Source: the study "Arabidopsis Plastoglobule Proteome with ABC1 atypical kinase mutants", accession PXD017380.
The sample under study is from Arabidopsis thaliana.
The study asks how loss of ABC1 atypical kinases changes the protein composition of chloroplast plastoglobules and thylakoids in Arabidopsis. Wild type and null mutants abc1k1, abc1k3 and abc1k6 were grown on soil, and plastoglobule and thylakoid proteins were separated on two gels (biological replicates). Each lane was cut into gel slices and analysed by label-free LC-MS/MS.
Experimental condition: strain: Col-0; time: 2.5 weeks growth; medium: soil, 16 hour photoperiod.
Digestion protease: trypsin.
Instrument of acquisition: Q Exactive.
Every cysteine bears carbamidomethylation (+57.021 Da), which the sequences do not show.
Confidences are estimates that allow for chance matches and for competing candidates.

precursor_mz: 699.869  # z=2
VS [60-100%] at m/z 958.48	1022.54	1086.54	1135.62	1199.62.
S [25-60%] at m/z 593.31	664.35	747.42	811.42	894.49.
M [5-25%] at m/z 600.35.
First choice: AQLGAFFAGM[+15.9949]TIR
Confidence: near certain
Modifications: oxidation on M10; Monoisotopic mass: 1397.7126 Da; Matched intensity: 100%; Precursor neutral mass: 1397.723 Da
Marked peaks:
593.31: y5
664.35: y6
811.42: y7
958.48: y8
1086.54: y10
1199.62: y11
600.35: y6-CH4SO
747.42: y7-CH4SO
894.49: y8-CH4SO
1022.54: y10-CH4SO
1135.62: y11-CH4SO